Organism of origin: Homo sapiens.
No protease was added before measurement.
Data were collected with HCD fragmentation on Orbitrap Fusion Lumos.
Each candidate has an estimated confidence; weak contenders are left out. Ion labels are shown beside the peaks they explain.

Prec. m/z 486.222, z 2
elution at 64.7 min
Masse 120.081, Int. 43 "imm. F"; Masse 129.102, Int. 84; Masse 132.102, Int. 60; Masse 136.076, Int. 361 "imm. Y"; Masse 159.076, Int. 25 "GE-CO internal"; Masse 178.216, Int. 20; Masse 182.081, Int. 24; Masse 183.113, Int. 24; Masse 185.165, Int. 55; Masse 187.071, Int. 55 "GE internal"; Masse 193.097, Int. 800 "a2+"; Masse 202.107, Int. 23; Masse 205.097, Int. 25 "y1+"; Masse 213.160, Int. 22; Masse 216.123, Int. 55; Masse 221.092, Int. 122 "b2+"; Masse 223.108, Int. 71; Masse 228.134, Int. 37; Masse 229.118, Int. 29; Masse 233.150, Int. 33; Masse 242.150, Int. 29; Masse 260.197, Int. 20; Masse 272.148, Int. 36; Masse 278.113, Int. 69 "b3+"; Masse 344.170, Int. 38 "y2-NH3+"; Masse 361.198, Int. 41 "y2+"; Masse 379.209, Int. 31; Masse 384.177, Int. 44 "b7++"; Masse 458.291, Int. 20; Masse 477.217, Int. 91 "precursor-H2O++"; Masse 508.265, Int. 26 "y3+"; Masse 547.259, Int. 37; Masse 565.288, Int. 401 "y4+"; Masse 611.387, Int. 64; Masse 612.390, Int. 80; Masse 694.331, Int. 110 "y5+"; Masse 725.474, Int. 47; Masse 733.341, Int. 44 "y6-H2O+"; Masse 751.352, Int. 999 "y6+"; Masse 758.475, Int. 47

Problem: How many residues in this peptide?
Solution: Length: 8 residues.

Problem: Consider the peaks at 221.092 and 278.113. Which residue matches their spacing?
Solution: The spacing of 57.021 matches glycine (G), whose residue mass is 57.021.

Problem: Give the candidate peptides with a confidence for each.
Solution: GYGEGFRW (high)

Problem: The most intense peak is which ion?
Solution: Ion: y6+. m/z: 751.352. Corresponds to the last 6 residues (GEGFRW), charge 1+.

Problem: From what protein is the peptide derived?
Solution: Small COPII coat GTPase SAR1A (SAR1A, Q9NR31), residues 185 to 192; it is shared, with other genes numbering 1.

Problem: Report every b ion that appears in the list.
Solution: b2, b3 and b7.